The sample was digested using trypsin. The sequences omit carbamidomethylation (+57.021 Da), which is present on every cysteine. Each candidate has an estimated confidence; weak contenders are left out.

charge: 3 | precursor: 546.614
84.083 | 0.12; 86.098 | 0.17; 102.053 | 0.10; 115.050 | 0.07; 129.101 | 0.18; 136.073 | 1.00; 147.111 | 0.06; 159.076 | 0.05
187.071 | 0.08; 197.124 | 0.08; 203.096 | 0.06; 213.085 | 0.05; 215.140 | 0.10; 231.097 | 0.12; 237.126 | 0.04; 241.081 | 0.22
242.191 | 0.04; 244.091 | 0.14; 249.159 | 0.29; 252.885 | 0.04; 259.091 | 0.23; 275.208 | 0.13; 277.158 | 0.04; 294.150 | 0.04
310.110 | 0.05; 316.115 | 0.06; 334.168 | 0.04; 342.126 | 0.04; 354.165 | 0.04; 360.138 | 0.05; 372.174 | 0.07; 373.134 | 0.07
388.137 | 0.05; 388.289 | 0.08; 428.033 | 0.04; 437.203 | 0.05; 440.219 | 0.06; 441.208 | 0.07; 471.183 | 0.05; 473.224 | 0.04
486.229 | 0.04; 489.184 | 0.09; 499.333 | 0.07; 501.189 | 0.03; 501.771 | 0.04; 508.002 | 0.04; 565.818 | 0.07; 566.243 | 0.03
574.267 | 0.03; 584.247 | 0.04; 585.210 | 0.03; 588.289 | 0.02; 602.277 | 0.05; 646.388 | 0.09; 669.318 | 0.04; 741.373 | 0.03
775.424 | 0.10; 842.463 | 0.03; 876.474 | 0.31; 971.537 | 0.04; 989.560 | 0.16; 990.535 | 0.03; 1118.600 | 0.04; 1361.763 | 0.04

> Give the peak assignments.
mz,ion
84.083,imm(K-NH3)
86.098,imm(L/I)
102.053,imm(E)
115.050,internal GG
129.101,y1-H2O
136.073,imm(Y)
147.111,y1
159.076,internal GE-CO
187.071,internal GE
213.085,internal TE-H2O
215.140,internal LT
231.097,internal TE
241.081,internal EE-H2O
242.191,internal IK
244.091,internal GGE
249.159,a2
259.091,internal EE
275.208,y2
277.158,b2
316.115,internal GEE
334.168,b3
342.126,internal TEE-H2O
354.165,internal EEL-H2O
360.138,internal TEE
372.174,internal EEL
373.134,internal GGEE
388.137,internal EEE
388.289,y3
473.224,internal EELT
489.184,internal TEEE
499.333,y4-H2O
646.388,y5
775.424,y6
876.474,y7
971.537,y8-H2O
989.560,y8
1118.600,y9

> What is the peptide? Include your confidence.
YLGGEELTEEEIKK
Reliability: confident

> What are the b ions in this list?
b2 and b3.

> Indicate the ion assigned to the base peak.
The signal at m/z 136.073 is annotated imm(Y): the immonium ion of tyrosine.

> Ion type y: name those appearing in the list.
y1, y2, y3, y5, y6, y7, y8 and y9.

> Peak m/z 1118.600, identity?
Peak at m/z 1118.600, assigned y9: the last 9 residues (ELTEEEIKK), charge 1+.